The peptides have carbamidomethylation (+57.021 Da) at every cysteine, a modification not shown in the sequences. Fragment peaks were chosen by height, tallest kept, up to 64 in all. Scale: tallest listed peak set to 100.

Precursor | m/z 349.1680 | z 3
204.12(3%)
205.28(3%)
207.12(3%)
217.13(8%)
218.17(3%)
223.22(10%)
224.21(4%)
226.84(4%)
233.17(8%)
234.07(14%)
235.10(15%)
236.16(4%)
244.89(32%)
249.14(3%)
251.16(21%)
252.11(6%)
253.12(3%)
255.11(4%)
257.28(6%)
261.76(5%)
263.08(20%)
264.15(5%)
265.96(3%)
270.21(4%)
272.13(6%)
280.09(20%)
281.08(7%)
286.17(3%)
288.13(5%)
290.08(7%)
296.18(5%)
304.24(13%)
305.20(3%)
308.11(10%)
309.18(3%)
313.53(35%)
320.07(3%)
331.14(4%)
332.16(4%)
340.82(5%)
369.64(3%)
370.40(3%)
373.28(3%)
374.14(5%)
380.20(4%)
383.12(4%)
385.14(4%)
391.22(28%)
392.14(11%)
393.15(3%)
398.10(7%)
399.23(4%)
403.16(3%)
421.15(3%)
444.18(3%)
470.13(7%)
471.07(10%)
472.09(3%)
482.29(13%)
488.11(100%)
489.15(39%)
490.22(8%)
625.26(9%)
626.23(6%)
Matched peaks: y2 (304.24); y3 (391.22); y4 (488.11); y4^2 (244.89); y5 (625.26); y5^2 (313.53); b2 (308.11); b3 (421.15); y2-18 (286.17); a2 or b4^2 (280.09); y4 M+1 (489.15)
Candidates, best first:
1. CFIHPSER: 99%
PTMs: only the fixed ones | Monoisotopic mass: 1044.4811 Da | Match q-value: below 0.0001 | Organism: Bacillus subtilis | Neutral mass: 1044.482 Da | Stretches of unproven order: C1-F2, E7-R8

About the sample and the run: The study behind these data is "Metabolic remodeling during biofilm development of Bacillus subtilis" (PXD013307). The sample analysed here came from Bacillus subtilis subsp. subtilis NCIB 3610 = ATCC 6051 = DSM 10. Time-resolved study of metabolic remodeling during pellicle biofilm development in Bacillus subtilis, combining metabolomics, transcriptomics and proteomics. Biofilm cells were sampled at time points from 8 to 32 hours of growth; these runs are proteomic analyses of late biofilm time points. The sample: strain: NCIB 3610; material: pellicle biofilm cells; time: 32 h. Peptides were produced with trypsin as the protease. Fragmented by HCD. The fragment scans are low resolution (about ±0.5 m/z).